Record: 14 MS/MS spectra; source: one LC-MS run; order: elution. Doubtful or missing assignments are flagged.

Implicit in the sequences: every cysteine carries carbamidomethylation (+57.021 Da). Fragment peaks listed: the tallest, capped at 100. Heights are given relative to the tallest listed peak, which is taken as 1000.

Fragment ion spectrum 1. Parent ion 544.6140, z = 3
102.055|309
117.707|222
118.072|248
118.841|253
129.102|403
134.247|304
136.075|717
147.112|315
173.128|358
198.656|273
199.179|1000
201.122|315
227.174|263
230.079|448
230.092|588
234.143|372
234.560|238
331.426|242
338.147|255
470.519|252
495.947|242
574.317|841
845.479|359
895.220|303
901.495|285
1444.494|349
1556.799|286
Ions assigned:
102.055  Imm-E
129.102  y1-H2O+
147.112  y1+
199.179  a2+
227.174  b2+
234.143  y2+
574.317  y5+
901.495  y8+
Putative peptide: LICNETVEVPKDSK
Reliability: 0.90

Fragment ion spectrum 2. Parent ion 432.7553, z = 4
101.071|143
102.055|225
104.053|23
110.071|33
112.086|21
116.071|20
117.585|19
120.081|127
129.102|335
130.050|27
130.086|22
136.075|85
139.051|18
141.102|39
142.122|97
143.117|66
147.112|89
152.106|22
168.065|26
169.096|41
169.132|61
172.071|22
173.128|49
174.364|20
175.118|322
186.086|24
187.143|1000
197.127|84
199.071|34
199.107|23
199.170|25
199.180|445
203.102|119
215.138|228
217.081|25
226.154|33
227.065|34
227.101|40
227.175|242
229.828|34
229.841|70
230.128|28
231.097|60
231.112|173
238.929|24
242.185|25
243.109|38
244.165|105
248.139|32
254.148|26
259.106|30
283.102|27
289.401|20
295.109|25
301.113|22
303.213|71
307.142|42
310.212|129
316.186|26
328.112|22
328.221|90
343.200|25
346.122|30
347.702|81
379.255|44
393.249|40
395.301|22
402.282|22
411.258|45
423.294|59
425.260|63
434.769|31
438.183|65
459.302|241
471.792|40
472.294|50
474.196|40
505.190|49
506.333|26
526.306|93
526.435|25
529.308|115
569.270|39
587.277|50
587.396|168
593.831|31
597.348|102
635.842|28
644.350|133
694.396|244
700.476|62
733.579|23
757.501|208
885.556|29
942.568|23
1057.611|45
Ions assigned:
101.071  Imm-Q
102.055  Imm-E
112.086  Imm-R-NH3
175.118  y1+
203.102  b2+
316.186  b3+
529.308  y10++
1057.611  y10+
Putative peptide: TTLQKVGKEVAELVGR
Reliability: 0.45
Other possibilities: other (prob. 0.55)
Apparently also in the isolation window: QFESLPATHIR, 3+, precursor 433.57. Ions: y3+ 425.260, y4+ 526.306, y5+ 597.348, y6+ 694.396

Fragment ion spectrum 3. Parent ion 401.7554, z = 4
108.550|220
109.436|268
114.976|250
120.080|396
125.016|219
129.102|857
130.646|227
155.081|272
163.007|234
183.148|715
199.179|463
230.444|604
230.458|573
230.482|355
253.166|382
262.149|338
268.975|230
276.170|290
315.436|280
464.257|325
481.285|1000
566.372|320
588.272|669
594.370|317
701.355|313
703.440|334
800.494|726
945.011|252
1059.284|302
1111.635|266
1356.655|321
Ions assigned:
129.102  y1-H2O+
253.166  b2-NH3+
464.257  b4-NH3+
481.285  b4+
594.370  b5+
703.440  y6+
800.494  y7+
Putative peptide: IRPNLPIPSTVLRK
Reliability: 0.90

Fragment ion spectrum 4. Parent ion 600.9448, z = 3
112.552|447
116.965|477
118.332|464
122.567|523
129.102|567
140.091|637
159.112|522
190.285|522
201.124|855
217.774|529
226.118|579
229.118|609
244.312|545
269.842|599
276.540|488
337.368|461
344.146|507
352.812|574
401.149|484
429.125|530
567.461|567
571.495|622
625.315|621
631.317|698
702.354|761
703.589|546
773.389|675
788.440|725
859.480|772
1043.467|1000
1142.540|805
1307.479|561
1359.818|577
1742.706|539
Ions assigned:
201.124  a2+
229.118  b2+
344.146  b3+
625.315  y6+
1043.467  y10+
1142.540  y11+
Putative peptide: IDDSEVVDATMHGNAAR
Reliability: 0.90

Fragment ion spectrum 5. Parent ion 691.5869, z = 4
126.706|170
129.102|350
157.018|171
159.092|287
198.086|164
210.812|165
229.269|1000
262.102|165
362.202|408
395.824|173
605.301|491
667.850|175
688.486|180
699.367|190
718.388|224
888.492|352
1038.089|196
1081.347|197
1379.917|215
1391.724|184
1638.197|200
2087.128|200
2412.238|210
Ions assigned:
129.102  y1-H2O+
159.092  Imm-W
362.202  y3+
605.301  y5+
718.388  y6+
888.492  y8+
Putative peptide: RGAGAELKDTQSPSTCSEGLLGWSQK
Reliability: 0.60
Other possibilities: other (prob. 0.40)

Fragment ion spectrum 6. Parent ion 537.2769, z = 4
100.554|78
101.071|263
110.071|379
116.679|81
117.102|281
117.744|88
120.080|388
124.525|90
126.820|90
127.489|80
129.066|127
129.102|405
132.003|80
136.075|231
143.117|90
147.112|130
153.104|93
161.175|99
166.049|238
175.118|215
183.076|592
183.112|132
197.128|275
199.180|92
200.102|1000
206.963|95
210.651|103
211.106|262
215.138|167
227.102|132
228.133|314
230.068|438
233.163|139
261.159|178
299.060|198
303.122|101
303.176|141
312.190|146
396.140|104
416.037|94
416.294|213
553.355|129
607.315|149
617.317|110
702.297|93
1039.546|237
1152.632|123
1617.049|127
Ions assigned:
101.071  Imm-Q
110.071  Imm-H
129.102  y1-H2O+
147.112  y1+
183.076  b2-NH3+
200.102  b2+
261.159  y6+++
416.294  y3+
553.355  y4+
1039.546  y8+
1152.632  y9+
Putative peptide: AQVQLDSDHLEEDIHRLK
Reliability: 0.90

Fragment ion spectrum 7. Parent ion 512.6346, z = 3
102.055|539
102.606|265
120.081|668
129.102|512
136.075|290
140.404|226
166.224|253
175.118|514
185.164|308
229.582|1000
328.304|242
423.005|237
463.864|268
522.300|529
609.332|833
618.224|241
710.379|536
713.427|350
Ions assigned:
102.055  Imm-E
120.081  Imm-F
175.118  y1+
522.300  y4+
609.332  y5+
710.379  y6+
713.427  b6+
Putative peptide: KRLSVELTSSLFR
Reliability: 0.90

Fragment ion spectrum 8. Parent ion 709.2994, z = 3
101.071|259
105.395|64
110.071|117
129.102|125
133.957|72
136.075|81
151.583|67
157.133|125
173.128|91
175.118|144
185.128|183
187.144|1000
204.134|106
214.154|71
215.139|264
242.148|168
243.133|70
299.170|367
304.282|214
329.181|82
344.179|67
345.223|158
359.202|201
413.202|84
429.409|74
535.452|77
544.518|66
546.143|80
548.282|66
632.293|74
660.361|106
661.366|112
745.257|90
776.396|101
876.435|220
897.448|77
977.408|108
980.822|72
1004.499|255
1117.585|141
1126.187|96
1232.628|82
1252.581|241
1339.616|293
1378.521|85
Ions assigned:
101.071  Imm-Q
175.118  y1+
359.202  y3+
632.293  y6+
977.408  y9+
Putative peptide: CVECIVCEVCGQASDPSR
Reliability: 0.60
Other possibilities: other (prob. 0.40)

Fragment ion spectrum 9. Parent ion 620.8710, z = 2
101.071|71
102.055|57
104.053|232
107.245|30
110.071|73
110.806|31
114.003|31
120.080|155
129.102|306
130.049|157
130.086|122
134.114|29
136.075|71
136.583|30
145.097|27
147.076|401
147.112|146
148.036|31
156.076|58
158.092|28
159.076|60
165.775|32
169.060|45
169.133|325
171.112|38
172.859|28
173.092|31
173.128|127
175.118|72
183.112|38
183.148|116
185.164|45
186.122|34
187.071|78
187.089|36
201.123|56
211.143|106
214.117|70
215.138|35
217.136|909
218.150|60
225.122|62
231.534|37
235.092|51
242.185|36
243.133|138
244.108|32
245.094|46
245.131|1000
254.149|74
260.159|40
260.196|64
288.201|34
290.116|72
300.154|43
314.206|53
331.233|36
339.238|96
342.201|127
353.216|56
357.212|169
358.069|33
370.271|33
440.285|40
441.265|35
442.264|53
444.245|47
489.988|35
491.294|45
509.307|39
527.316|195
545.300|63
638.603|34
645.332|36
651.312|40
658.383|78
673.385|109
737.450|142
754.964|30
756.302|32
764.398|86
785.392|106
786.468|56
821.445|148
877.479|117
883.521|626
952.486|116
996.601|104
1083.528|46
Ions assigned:
101.071  Imm-Q
104.053  Imm-M
130.049  y1-NH3+
147.076  y1+
183.148  int(IP-CO)
211.143  int(IP)
217.136  a2+
242.185  int(LK)
243.133  y2-NH3+
245.131  b2+
260.159  y2+
339.238  int(PLK)
357.212  y3+
440.285  int(PLKT)
442.264  y8++
444.245  y4+
491.294  b9++
527.316  int(PLKTS)
673.385  y6+
786.468  y7+
883.521  y8+
996.601  y9+
Putative peptide: IMIPLKTSPLQ
Reliability: 0.99

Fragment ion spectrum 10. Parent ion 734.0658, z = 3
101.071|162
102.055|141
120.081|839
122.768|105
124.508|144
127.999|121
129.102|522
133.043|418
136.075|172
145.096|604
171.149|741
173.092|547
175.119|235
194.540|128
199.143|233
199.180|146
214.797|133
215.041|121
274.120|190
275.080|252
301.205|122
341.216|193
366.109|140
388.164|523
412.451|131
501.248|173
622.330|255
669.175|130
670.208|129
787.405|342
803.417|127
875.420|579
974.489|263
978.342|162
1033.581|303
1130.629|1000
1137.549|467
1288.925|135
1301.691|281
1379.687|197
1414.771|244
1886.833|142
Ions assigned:
133.043  Imm-C(cam)
136.075  Imm-Y
145.096  a2+
173.092  b2+
175.119  y1+
341.216  int(NLI)
388.164  int(ICN)
501.248  int(ICNL)
622.330  y5+
1033.581  y9+
1130.629  y10+
1301.691  y12+
1414.771  y13+
Putative peptide: TAICNLILGNPPSKVYGNIR
Reliability: 0.90

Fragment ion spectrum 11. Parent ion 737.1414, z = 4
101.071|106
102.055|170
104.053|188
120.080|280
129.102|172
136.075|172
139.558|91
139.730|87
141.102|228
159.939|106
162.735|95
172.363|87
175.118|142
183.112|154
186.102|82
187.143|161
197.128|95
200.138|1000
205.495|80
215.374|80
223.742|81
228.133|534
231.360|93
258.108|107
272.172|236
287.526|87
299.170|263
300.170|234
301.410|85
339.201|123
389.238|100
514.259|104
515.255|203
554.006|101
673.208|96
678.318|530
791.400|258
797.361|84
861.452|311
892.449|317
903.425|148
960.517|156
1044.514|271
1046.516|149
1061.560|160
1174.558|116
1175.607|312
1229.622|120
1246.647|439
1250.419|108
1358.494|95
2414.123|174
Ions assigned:
101.071  Imm-Q
102.055  Imm-E
136.075  Imm-Y
175.118  y1+
515.255  y4+
678.318  y5+
791.400  y6+
892.449  y7+
Putative peptide: KIEQDTDTKITISPLQELTLYNPER
Reliability: 0.60
Other possibilities: other (prob. 0.40)

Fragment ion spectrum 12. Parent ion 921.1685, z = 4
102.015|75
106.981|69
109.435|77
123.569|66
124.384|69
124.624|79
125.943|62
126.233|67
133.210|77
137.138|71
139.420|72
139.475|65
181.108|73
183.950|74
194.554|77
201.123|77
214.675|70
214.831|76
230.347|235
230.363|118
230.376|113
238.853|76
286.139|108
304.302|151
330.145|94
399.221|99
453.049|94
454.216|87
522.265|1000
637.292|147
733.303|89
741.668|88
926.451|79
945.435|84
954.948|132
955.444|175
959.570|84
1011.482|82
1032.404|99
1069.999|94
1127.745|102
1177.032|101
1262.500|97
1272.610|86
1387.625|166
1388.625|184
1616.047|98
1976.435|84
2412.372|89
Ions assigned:
286.139  int(DLG)
399.221  int(DLGL)
522.265  y4+
637.292  y5+
926.451  y16++
954.948  y17++
955.444  y17++ M+1
1011.482  y18++
1262.500  b11+
Putative peptide: TEPM[+15.9949]AWNETADLGLDIGAQGEPLGYRQDDPSYR
Reliability: 0.55
Other possibilities: other (prob. 0.45)

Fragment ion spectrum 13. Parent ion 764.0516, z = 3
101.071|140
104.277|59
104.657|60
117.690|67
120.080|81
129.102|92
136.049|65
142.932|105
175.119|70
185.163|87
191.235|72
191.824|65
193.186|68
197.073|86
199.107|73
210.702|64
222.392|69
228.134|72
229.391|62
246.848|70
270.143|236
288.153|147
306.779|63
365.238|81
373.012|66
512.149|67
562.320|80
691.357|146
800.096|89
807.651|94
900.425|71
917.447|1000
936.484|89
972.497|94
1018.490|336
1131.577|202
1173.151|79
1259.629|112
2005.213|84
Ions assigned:
101.071  Imm-Q
175.119  y1+
199.107  int(TP)
228.134  int(VQ)
270.143  b3-H2O+
288.153  b3+
691.357  y6+
900.425  y8-NH3+
917.447  y8+
1018.490  y9+
1131.577  y10+
1259.629  y11+
Putative peptide: SSIVEDGLMVQITPETMNGLR
Reliability: 0.90

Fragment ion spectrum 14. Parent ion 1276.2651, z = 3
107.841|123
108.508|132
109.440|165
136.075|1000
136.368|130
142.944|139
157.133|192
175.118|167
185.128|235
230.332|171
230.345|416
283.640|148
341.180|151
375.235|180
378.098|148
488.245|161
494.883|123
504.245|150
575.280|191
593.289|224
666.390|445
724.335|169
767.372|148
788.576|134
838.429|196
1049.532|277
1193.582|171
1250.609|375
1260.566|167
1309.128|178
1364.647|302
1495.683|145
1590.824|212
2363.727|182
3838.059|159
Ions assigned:
136.075  Imm-Y
157.133  a2+
175.118  y1+
185.128  b2+
375.235  y3+
488.245  y9-NH3++
504.245  b5-H2O+
575.280  b6-H2O+
593.289  b6+
666.390  y5+
724.335  b7+
838.429  y7+
1049.532  y10+
1193.582  y12+
1250.609  y13+
1364.647  y14+
1495.683  y30++
1590.824  y16+
Putative peptide: LAYSSAMLSSAESSLDFSQSSSLLNGGSGPGGDYKLSR
Reliability: 0.90

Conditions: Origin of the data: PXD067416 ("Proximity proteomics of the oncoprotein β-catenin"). Organism(s): Homo sapiens. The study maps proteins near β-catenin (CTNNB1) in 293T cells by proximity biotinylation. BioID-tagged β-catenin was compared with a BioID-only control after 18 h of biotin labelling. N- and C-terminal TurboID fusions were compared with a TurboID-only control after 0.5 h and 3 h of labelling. Sample conditions: strain: HEK293T; material: cells, streptavidin pull-down of biotinylated proteins; treatment: biotin; dose: 500 µM biotin; time: 0.5 h biotin labelling; medium: DMEM with 10% fetal bovine serum. Cleavage enzyme: trypsin. Setup: LTQ Orbitrap Velos, HCD.